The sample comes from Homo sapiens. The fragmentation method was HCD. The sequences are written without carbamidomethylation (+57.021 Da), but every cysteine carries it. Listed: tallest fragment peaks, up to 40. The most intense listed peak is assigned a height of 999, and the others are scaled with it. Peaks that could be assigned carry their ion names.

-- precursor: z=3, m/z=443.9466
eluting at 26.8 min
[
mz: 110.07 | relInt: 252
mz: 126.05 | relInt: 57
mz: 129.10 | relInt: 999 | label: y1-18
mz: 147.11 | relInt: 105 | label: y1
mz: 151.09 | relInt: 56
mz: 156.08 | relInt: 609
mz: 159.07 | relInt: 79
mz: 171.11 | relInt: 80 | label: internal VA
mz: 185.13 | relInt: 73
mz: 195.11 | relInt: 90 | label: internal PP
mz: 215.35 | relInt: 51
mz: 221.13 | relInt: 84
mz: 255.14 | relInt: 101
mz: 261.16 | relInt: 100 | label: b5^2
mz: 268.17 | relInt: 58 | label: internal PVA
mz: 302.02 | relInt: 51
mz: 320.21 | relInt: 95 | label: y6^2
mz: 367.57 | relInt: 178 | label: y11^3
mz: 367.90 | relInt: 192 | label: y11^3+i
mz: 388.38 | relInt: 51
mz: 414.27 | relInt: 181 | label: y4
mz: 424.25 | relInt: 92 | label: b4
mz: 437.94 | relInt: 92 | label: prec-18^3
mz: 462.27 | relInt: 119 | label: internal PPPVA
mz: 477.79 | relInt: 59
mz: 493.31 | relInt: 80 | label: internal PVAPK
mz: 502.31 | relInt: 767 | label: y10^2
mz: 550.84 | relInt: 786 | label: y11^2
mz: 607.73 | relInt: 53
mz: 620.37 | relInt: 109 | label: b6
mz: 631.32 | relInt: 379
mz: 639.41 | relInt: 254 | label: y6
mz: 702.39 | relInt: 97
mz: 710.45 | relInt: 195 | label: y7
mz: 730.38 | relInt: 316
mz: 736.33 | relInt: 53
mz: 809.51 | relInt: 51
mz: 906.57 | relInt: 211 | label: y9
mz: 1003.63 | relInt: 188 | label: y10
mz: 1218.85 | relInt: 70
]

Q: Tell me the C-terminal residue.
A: Lysine, written K.

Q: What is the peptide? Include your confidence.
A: KTPPPVAPKPAVK, firm, 99%